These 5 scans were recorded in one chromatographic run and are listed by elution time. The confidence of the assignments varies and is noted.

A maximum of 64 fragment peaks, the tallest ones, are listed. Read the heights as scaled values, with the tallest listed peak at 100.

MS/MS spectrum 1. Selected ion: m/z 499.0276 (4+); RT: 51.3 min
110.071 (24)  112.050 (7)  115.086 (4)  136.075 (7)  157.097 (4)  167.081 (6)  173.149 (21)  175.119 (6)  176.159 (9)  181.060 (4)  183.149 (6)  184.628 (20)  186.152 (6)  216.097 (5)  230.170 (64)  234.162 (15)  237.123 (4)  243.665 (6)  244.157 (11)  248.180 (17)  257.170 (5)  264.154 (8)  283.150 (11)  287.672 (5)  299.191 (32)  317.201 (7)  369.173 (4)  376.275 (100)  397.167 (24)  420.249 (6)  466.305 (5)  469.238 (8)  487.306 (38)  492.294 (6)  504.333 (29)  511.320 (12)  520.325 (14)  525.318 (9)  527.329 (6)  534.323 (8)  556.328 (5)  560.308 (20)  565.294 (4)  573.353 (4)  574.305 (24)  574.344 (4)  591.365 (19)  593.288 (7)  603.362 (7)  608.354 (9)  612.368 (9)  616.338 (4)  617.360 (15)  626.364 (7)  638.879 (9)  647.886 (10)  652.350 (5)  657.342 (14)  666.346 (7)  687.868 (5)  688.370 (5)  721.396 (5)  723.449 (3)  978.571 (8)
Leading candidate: [TMT6plex]-S[Phospho]PVSTRPLPSASQK[TMT6plex] [high]
Modified residues: a TMT 6/10/11-plex tag on the N-terminus, phosphorylation on S1 and a TMT 6/10/11-plex tag on K14 | Species: Homo sapiens
Fragment matches:
110.071 (24)[n/a]  112.050 (7)[n/a]  115.086 (4)[n/a]  136.075 (7)[n/a]  157.097 (4)[n/a]  167.081 (6)[n/a]  173.149 (21)[n/a]  175.119 (6)[n/a]  176.159 (9)[n/a]  181.060 (4)[n/a]  183.149 (6)[n/a]  184.628 (20)[n/a]  186.152 (6)[n/a]  216.097 (5)[int. SQ]  230.170 (64)[whole tag]  234.162 (15)[n/a]  237.123 (4)[n/a]  243.665 (6)[n/a]  244.157 (11)[y2-17^2]  248.180 (17)[n/a]  257.170 (5)[n/a]  264.154 (8)[n/a]  283.150 (11)[n/a]  287.672 (5)[y3-17^2]  299.191 (32)[n/a]  317.201 (7)[n/a]  369.173 (4)[a1]  376.275 (100)[y1]  397.167 (24)[b1]  420.249 (6)[b6-98^2]  466.305 (5)[n/a]  469.238 (8)[b6^2]  487.306 (38)[y2-17]  492.294 (6)[n/a]  504.333 (29)[y2]  511.320 (12)[n/a]  520.325 (14)[n/a]  525.318 (9)[b8-98^2]  527.329 (6)[n/a]  534.323 (8)[n/a]  556.328 (5)[n/a]  560.308 (20)[n/a]  565.294 (4)[a3]  573.353 (4)[y3-18]  574.305 (24)[b8^2]  574.344 (4)[y3-17]  591.365 (19)[y3]  593.288 (7)[b3]  603.362 (7)[n/a]  608.354 (9)[n/a]  612.368 (9)[n/a]  616.338 (4)[n/a]  617.360 (15)[b10-98^2]  626.364 (7)[n/a]  638.879 (9)[n/a]  647.886 (10)[n/a]  652.350 (5)[n/a]  657.342 (14)[b10-18^2]  666.346 (7)[b10^2]  687.868 (5)[n/a]  688.370 (5)[n/a]  721.396 (5)[n/a]  723.449 (3)[n/a]  978.571 (8)[n/a]

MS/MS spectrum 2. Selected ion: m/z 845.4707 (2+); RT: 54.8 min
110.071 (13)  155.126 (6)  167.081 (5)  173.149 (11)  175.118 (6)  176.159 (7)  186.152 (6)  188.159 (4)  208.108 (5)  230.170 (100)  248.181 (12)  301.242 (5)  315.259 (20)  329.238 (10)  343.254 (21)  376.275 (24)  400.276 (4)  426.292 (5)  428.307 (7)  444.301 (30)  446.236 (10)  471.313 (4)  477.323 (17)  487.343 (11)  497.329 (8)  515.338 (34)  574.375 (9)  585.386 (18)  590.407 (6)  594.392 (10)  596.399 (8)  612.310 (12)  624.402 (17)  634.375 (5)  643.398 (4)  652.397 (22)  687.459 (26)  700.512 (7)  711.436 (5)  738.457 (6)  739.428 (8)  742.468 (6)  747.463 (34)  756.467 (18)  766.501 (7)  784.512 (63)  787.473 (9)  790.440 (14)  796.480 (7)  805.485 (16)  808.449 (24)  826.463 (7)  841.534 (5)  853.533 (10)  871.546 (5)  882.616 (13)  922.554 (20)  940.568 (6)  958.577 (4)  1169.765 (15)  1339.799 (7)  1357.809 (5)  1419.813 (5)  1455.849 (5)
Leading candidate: [TMT6plex]-ITAHSS[Phospho]PPLTK[TMT6plex] [very high]
Modified residues: a TMT 6/10/11-plex tag on the N-terminus, phosphorylation on S6 and a TMT 6/10/11-plex tag on K11 | Species: Homo sapiens
Fragment matches:
110.071 (13)[imm H]  155.126 (6)[n/a]  167.081 (5)[n/a]  173.149 (11)[n/a]  175.118 (6)[n/a]  176.159 (7)[n/a]  186.152 (6)[n/a]  188.159 (4)[n/a]  208.108 (5)[n/a]  230.170 (100)[whole tag]  248.181 (12)[n/a]  301.242 (5)[n/a]  315.259 (20)[a1]  329.238 (10)[n/a]  343.254 (21)[b1]  376.275 (24)[y1]  400.276 (4)[n/a]  426.292 (5)[b2-18]  428.307 (7)[n/a]  444.301 (30)[b2]  446.236 (10)[n/a]  471.313 (4)[n/a]  477.323 (17)[y2]  487.343 (11)[a3]  497.329 (8)[b3-18]  515.338 (34)[b3]  574.375 (9)[n/a]  585.386 (18)[n/a]  590.407 (6)[y3]  594.392 (10)[n/a]  596.399 (8)[n/a]  612.310 (12)[n/a]  624.402 (17)[a4]  634.375 (5)[n/a]  643.398 (4)[n/a]  652.397 (22)[b4]  687.459 (26)[y4]  700.512 (7)[n/a]  711.436 (5)[a5]  738.457 (6)[n/a]  739.428 (8)[b5]  742.468 (6)[n/a]  747.463 (34)[n/a]  756.467 (18)[n/a]  766.501 (7)[y5-18]  784.512 (63)[y5]  787.473 (9)[n/a]  790.440 (14)[n/a]  796.480 (7)[precursor-98^2]  805.485 (16)[n/a]  808.449 (24)[b6-98]  826.463 (7)[n/a]  841.534 (5)[n/a]  853.533 (10)[y6-98]  871.546 (5)[n/a]  882.616 (13)[n/a]  922.554 (20)[n/a]  940.568 (6)[y7-98]  958.577 (4)[n/a]  1169.765 (15)[n/a]  1339.799 (7)[n/a]  1357.809 (5)[n/a]  1419.813 (5)[n/a]  1455.849 (5)[n/a]

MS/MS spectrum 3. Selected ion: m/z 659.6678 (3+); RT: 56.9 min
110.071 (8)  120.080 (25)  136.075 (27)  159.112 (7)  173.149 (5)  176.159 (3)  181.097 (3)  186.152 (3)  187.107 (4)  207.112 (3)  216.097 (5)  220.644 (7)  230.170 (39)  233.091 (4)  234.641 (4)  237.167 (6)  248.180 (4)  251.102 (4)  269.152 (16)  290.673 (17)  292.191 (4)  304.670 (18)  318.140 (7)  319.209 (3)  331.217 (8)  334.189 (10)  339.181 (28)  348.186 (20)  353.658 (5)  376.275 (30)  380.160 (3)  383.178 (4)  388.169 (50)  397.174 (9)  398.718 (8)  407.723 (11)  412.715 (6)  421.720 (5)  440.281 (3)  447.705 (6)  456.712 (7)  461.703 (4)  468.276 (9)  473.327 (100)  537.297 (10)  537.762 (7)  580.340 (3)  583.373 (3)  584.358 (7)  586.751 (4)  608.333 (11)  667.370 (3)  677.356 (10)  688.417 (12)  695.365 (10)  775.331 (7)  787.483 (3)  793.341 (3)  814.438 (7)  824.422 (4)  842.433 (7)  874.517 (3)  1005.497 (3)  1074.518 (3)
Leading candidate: [TMT6plex]-THS[Phospho]ASFYSVSQPK[TMT6plex] [very high]
Modified residues: a TMT 6/10/11-plex tag on the N-terminus, phosphorylation on S3 and a TMT 6/10/11-plex tag on K13 | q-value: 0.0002 | Species: Homo sapiens
Fragment matches:
110.071 (8)[imm H]  120.080 (25)[imm F]  136.075 (27)[imm Y]  159.112 (7)[int. SV-28]  173.149 (5)[n/a]  176.159 (3)[n/a]  181.097 (3)[n/a]  186.152 (3)[n/a]  187.107 (4)[int. SV]  207.112 (3)[n/a]  216.097 (5)[int. SQ]  220.644 (7)[n/a]  230.170 (39)[whole tag]  233.091 (4)[int. YS-18]  234.641 (4)[b2^2]  237.167 (6)[y2^2]  248.180 (4)[n/a]  251.102 (4)[int. YS]  269.152 (16)[b3-98^2]  290.673 (17)[n/a]  292.191 (4)[n/a]  304.670 (18)[b4-98^2]  318.140 (7)[b3^2]  319.209 (3)[n/a]  331.217 (8)[b1]  334.189 (10)[n/a]  339.181 (28)[n/a]  348.186 (20)[b5-98^2]  353.658 (5)[b4^2]  376.275 (30)[y1]  380.160 (3)[n/a]  383.178 (4)[n/a]  388.169 (50)[b5-18^2]  397.174 (9)[b5^2]  398.718 (8)[n/a]  407.723 (11)[n/a]  412.715 (6)[n/a]  421.720 (5)[b6-98^2]  440.281 (3)[a2]  447.705 (6)[n/a]  456.712 (7)[n/a]  461.703 (4)[b6-18^2]  468.276 (9)[b2]  473.327 (100)[y2]  537.297 (10)[b3-98]  537.762 (7)[n/a]  580.340 (3)[n/a]  583.373 (3)[y3-18]  584.358 (7)[y3-17]  586.751 (4)[b8-18^2]  608.333 (11)[b4-98]  667.370 (3)[n/a]  677.356 (10)[n/a]  688.417 (12)[y4]  695.365 (10)[b5-98]  775.331 (7)[b5-18]  787.483 (3)[y5]  793.341 (3)[b5]  814.438 (7)[n/a]  824.422 (4)[n/a]  842.433 (7)[b6-98]  874.517 (3)[y6]  1005.497 (3)[b7-98]  1074.518 (3)[n/a]

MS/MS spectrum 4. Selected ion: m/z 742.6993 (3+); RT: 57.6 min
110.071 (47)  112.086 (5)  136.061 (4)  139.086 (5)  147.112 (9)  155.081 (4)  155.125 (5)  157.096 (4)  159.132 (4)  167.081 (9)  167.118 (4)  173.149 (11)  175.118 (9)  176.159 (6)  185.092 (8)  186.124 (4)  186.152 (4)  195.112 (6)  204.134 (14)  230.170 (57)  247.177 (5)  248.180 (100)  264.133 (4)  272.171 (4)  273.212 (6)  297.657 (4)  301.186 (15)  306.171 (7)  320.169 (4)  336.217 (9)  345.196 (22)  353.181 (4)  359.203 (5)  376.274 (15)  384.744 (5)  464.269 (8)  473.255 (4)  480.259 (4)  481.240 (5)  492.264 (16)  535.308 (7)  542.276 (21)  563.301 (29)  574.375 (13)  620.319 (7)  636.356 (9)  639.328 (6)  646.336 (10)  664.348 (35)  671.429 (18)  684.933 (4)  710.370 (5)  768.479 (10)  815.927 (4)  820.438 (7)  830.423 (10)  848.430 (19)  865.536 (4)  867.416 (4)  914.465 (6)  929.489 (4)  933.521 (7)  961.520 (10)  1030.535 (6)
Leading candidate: [TMT6plex]-DFATPSLHTSDQS[Phospho]PGK[TMT6plex] [high]; [TMT6plex]-DFATPSLHTS[Phospho]DQSPGK[TMT6plex] [very low]
The peaks do not settle the modification site.
Modified residues: a TMT 6/10/11-plex tag on the N-terminus, phosphorylation on S13 and a TMT 6/10/11-plex tag on K16 | Species: Homo sapiens
Fragment matches (top candidate):
110.071 (47)[imm H]  112.086 (5)[n/a]  136.061 (4)[n/a]  139.086 (5)[n/a]  147.112 (9)[n/a]  155.081 (4)[n/a]  155.125 (5)[n/a]  157.096 (4)[n/a]  159.132 (4)[n/a]  167.081 (9)[n/a]  167.118 (4)[n/a]  173.149 (11)[n/a]  175.118 (9)[n/a]  176.159 (6)[n/a]  185.092 (8)[n/a]  186.124 (4)[n/a]  186.152 (4)[n/a]  195.112 (6)[n/a]  204.134 (14)[n/a]  230.170 (57)[whole tag]  247.177 (5)[n/a]  248.180 (100)[n/a]  264.133 (4)[n/a]  272.171 (4)[n/a]  273.212 (6)[n/a]  297.657 (4)[n/a]  301.186 (15)[n/a]  306.171 (7)[n/a]  320.169 (4)[n/a]  336.217 (9)[n/a]  345.196 (22)[b1]  353.181 (4)[n/a]  359.203 (5)[n/a]  376.274 (15)[y1]  384.744 (5)[n/a]  464.269 (8)[a2]  473.255 (4)[n/a]  480.259 (4)[n/a]  481.240 (5)[n/a]  492.264 (16)[b2]  535.308 (7)[a3]  542.276 (21)[n/a]  563.301 (29)[b3]  574.375 (13)[n/a]  620.319 (7)[n/a]  636.356 (9)[a4]  639.328 (6)[n/a]  646.336 (10)[b4-18]  664.348 (35)[b4]  671.429 (18)[n/a]  684.933 (4)[n/a]  710.370 (5)[n/a]  768.479 (10)[n/a]  815.927 (4)[n/a]  820.438 (7)[a6]  830.423 (10)[b6-18]  848.430 (19)[b6]  865.536 (4)[n/a]  867.416 (4)[n/a]  914.465 (6)[n/a]  929.489 (4)[y7-98]  933.521 (7)[a7]  961.520 (10)[b7]  1030.535 (6)[y8-98]

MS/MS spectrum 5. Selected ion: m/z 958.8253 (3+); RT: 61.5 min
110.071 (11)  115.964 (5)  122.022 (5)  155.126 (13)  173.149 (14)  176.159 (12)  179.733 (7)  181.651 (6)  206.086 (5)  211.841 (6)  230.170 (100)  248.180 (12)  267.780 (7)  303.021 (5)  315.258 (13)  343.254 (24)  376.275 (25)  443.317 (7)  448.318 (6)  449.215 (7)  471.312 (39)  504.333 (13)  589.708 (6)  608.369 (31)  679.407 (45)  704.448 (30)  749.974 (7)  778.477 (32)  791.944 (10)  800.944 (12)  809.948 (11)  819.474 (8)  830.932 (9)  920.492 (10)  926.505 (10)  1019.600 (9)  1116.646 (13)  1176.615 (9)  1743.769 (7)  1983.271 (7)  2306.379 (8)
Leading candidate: [TMT6plex]-LQHAVPADDGTTRS[Phospho]PSIDSIQK[TMT6plex] [moderate]; [TMT6plex]-LQHAVPADDGT[Phospho]TRSPSIDSIQK[TMT6plex] [very low]; [TMT6plex]-LQHAVPADDGTT[Phospho]RSPSIDSIQK[TMT6plex] [very low]
The peaks do not settle the modification site.
Species: Homo sapiens
Fragment matches (top candidate):
110.071 (11)[imm H]  115.964 (5)[n/a]  122.022 (5)[n/a]  155.126 (13)[n/a]  173.149 (14)[n/a]  176.159 (12)[n/a]  179.733 (7)[n/a]  181.651 (6)[n/a]  206.086 (5)[n/a]  211.841 (6)[n/a]  230.170 (100)[whole tag]  248.180 (12)[n/a]  267.780 (7)[n/a]  303.021 (5)[n/a]  315.258 (13)[a1]  343.254 (24)[b1]  376.275 (25)[y1]  443.317 (7)[a2]  448.318 (6)[n/a]  449.215 (7)[n/a]  471.312 (39)[b2]  504.333 (13)[y2]  589.708 (6)[n/a]  608.369 (31)[b3]  679.407 (45)[b4]  704.448 (30)[y4]  749.974 (7)[n/a]  778.477 (32)[b5]  791.944 (10)[n/a]  800.944 (12)[y13-98^2]  809.948 (11)[n/a]  819.474 (8)[y5]  830.932 (9)[b14-98^2]  920.492 (10)[n/a]  926.505 (10)[n/a]  1019.600 (9)[y7]  1116.646 (13)[y8]  1176.615 (9)[b9]  1743.769 (7)[n/a]  1983.271 (7)[n/a]  2306.379 (8)[n/a]

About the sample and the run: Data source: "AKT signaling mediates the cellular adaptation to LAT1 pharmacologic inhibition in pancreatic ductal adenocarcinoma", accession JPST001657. The sample under study is from Homo sapiens. The protease here was trypsin. Spectrometer: Q Exactive.